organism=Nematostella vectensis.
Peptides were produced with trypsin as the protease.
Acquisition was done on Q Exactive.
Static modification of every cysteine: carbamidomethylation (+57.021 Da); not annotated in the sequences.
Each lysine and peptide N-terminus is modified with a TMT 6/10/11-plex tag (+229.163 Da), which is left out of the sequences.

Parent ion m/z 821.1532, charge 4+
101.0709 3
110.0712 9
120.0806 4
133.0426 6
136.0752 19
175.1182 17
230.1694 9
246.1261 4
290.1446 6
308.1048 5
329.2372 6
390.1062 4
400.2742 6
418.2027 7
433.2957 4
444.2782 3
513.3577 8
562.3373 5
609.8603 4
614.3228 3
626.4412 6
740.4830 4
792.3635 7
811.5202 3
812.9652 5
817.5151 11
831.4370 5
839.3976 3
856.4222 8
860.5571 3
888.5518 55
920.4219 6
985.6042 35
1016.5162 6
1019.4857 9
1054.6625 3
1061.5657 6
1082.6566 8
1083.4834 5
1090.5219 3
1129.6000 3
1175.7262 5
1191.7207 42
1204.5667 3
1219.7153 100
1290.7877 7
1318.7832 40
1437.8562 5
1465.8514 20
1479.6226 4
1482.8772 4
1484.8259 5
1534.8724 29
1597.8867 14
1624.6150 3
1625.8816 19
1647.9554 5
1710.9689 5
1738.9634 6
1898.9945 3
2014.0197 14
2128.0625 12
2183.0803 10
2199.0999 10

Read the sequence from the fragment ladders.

The precursor is at m/z 821.1532, its charge is 4+, and its neutral mass is 3280.584 Da.

y ions, from the C-terminus, starting at water plus a proton (19.018):
y1 175.1182: +156.1004 = R
y2 290.1446: +115.0264 = D
y3 418.2027: +128.0581 = Q
y 792.3635: +374.1608 = an open gap
y 920.4219: +128.0584 = Q
y 1083.4834: +163.0615 = Y
From the last y ion to the whole peptide (MH+): 2198.11 = an open gap

b ladder, starting at 1.007 for a proton, read from the N-terminus:
b 817.5151: +816.5078 = an open gap
b 888.5518: +71.0367 = A
b 985.6042: +97.0524 = P
b 1082.6566: +97.0524 = P
b 1219.7153: +137.0587 = H
b 1318.7832: +99.0679 = V
b 1465.8514: +147.0682 = F
b 1625.8816: +160.0302 = C(+57.02)
b 1738.9634: +113.0818 = L/I
b 1898.9945: +160.0311 = C(+57.02)
b 2014.0197: +115.0252 = D
b 2128.0625: +114.0428 = N
b 2199.0999: +71.0374 = A

So far the sequence reads <gap 816.5078>APPHVFCLCDNAYQ<gap 374.1608>QDR, with masses in place of the unread parts. L stands for leucine or isoleucine, which have the same mass.

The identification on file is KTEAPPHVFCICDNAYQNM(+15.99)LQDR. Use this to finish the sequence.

(+229.16)-K(+229.16)TE weighs 816.511, for the gap of 816.5078.
NM(+15.99)L weighs 374.162, for the gap of 374.1608.
Its calculated mass is 3280.583 Da, and the precursor gives 3280.584.

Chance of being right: 99%
Peak identities: 101.0709 immonium Q, 110.0712 immonium H, 120.0806 immonium F, 133.0426 immonium C(cam), 136.0752 immonium Y, 175.1182 y1, 230.1694 cleaved tag, 290.1446 y2, 308.1048 internal FC, 390.1062 internal CDN, 418.2027 y3, 614.3228 y5-CH4SO, 792.3635 y6, 817.5151 b3, 856.4222 y7-CH4SO, 860.5571 a4, 888.5518 b4, 920.4219 y7, 985.6042 b5, 1019.4857 y8-CH4SO, 1054.6625 a6, 1082.6566 b6, 1083.4834 y8, 1090.5219 y9-CH4SO, 1191.7207 a7, 1204.5667 y10-CH4SO, 1219.7153 b7, 1290.7877 a8, 1318.7832 b8, 1437.8562 a9, 1465.8514 b9, 1479.6226 y12-CH4SO, 1597.8867 a10, 1625.8816 b10, 1710.9689 a11, 1738.9634 b11, 1898.9945 b12, 2014.0197 b13, 2128.0625 b14, 2199.0999 b15